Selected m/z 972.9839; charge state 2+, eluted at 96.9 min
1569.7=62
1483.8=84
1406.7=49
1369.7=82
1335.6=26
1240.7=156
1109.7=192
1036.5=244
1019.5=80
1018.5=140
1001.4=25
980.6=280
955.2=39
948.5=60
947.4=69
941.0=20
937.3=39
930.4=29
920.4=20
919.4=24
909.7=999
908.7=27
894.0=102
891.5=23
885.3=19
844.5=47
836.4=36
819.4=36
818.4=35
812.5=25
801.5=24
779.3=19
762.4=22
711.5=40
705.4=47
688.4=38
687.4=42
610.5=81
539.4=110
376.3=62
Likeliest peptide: SAVGFNEMEAPTTAYK(+229.16) 99%
Mods: a TMT 6/10/11-plex tag on K16 | Chemical formula: C83[13C]4H134N19[15N]O28S | Calculated monoisotopic mass: 1943.9502 Da | Precursor error: +1.6 ppm | Backbone bonds with an ion: 13 of 15 | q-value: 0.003 | Protein: Hematopoietic lineage cell-specific protein (HCLS1, P14317) | Observed mass: 1943.953 Da
Fragment annotation:
376.3	y1
539.4	y2
610.5	y3
711.5	y4
812.5	y5
909.7	y6
980.6	y7
1109.7	y8
1240.7	y9
1369.7	y10
1483.8	y11
844.5	y13(2+)
894.0	y14(2+)
705.4	b7
836.4	b8
1036.5	b10
1335.6	b13
1406.7	b14
1569.7	b15
891.5	y6-H2O
687.4	b7-H2O
818.4	b8-H2O
819.4	b8-NH3
947.4	b9-H2O
1018.5	b10-H2O

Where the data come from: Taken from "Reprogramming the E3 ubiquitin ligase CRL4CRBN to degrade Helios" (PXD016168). The sample analysed here came from Homo sapiens. Conditions of this sample: run type: fraction series; strain: Jurkat; material: cells; health: T-cell acute lymphoblastic leukemia cell line; time: 4 hours; tmt channels: vehicle (DMSO) x3, ALV1 1 µM, ALV2 1 µM; fraction: 15. Cleavage enzyme: trypsin. Spectra were acquired by CID fragmentation; the instrument was Orbitrap Fusion Lumos. Expect fragment mass errors of up to 0.5 m/z.